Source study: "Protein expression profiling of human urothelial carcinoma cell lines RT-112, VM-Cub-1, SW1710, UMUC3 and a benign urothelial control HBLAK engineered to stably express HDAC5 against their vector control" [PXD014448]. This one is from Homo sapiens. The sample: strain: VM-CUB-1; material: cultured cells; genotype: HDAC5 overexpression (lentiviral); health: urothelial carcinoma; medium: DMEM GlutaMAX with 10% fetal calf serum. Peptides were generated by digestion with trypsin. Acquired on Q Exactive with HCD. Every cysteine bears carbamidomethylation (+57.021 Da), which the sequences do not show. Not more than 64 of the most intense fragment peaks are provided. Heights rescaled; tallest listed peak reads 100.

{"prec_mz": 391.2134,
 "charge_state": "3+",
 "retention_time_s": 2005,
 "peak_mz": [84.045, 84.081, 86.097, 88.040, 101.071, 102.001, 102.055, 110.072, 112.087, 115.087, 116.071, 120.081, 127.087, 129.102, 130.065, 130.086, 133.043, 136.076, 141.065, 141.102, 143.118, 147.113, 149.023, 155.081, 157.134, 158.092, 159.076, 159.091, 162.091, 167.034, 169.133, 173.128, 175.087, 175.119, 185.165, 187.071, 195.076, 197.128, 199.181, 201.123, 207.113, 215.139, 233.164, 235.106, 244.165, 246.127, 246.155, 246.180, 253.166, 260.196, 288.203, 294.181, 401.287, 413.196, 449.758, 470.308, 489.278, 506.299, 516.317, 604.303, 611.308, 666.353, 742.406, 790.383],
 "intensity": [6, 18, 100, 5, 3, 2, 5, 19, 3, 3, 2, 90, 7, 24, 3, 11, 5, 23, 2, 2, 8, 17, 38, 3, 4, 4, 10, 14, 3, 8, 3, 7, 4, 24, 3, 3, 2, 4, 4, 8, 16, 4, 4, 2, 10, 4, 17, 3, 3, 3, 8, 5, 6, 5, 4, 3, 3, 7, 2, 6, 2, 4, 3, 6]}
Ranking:
1. CLRPEDILR [0.99]
Mass error: +0.4 ppm
From protein: DNA-directed RNA polymerase I subunit RPA1 (POLR1A, O95602)
Protein positions: 1332-1340
Taxon: Homo sapiens
Precursor neutral mass: 1170.618 Da
Explained peaks:
86.097: imm L/I
175.119: y_1
288.203: y_2
506.299: y_8^2
401.287: y_3
84.045: imm E-H2O
102.055: imm E
133.043: a_1
88.040: imm D
413.196: b_3-NH3
449.758: y_7^2
158.092: y_1-NH3
246.127: a_2
742.406: y_6
112.087: imm R-NH3
516.317: y_4